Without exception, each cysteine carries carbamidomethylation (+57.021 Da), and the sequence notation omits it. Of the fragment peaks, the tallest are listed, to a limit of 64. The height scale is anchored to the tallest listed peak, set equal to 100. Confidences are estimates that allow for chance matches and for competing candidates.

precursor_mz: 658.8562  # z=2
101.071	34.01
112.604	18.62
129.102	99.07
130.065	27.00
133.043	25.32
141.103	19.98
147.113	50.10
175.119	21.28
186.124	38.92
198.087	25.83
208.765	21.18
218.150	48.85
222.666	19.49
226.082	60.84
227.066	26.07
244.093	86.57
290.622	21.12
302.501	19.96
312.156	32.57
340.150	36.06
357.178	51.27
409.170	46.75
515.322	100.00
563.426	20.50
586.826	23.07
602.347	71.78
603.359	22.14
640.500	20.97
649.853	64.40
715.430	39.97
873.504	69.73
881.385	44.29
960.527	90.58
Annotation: y1 +K 147.113 | y2 +A 218.150 | y5 +PSL 515.322 | y6 +S 602.347 | y7 +I 715.430 | y9 +GT 873.504 | y10 +S 960.527 | b2 +QD 244.093 | b3 +L 357.178 | y1-H2O 129.102 | b2-H2O 226.082 | b2-NH3 227.066 | b3-NH3 340.150 | a1 101.071 | p-H2O 2+ 649.853
Suggested sequence: QDLSGTISPSLAK
Match confidence: 99%
Modified residues: none; Calculated mass: 1315.6983 Da

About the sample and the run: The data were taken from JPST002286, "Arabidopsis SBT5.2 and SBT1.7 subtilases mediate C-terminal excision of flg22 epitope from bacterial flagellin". The sample: organism: Arabidopsis thaliana; strain: Columbia; material: native 2D gel piece of submerged culture medium; genotype: wild type; medium: B5 liquid medium with 1% sucrose; extract: in-gel Lys-C/trypsin digest. Proteins were proteolysed with trypsin. Which instrument and fragmentation? Q Exactive and HCD.